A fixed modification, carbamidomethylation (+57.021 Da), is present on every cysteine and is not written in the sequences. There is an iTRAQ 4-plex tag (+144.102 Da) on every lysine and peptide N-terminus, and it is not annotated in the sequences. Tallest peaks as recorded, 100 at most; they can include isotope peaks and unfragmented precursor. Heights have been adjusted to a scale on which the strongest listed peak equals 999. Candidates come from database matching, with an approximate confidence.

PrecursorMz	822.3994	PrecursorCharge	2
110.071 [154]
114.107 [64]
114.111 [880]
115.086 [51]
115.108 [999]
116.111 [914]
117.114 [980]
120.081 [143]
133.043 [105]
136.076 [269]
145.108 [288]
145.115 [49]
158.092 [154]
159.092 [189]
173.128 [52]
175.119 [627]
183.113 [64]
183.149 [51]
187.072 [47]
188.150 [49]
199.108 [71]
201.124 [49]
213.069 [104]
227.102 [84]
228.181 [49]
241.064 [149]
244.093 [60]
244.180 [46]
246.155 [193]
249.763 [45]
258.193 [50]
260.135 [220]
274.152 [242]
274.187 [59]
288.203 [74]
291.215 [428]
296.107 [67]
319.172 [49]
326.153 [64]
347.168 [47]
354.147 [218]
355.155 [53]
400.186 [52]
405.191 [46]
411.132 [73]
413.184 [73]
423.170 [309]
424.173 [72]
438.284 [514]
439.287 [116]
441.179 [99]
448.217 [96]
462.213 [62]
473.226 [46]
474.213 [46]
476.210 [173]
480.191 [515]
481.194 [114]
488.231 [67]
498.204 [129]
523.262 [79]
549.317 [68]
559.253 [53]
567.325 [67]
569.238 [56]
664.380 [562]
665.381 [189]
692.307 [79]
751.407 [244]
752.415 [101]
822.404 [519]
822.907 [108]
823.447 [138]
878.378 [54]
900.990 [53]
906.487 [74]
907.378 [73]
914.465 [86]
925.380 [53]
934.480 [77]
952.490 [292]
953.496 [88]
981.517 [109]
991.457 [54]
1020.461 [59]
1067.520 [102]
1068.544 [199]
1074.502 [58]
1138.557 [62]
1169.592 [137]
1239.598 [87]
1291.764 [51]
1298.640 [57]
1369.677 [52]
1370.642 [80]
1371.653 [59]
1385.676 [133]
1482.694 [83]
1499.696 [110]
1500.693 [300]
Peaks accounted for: 175.119 -> y1, 246.155 -> y2, 952.490 -> y8, 1067.520 -> y9, 1138.557 -> y10, 1239.598 -> y11, 1370.642 -> y12, 274.152 -> b1, 405.191 -> b2, 692.307 -> b5, 878.378 -> b7, 991.457 -> b8, 158.092 -> y1-17, 488.231 -> b3-18, 822.404 -> prec(2+), 136.076 -> immonium Y, 145.108 -> whole tag, 114.107 -> reporter ion, 114.111 -> reporter ion, 115.108 -> reporter ion, 116.111 -> reporter ion, 117.114 -> reporter ion, 822.907 -> prec(2+) isotope, 953.496 -> y8 isotope, 1371.653 -> y12 isotope
Possible sequences:
1) EMTADQ(deam)GLYMLAR: 98%
Formula: C67[13C]3H114N17[15N]O23S2 | Intensity explained: 46% | Protein's organism: Mus musculus

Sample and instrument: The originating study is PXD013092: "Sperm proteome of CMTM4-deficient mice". Taxonomy: Mus musculus. Experimental condition: material: sperm; itraq mix: Cmtm4 knockout and wild type. Digestion: trypsin. Run on Q Exactive.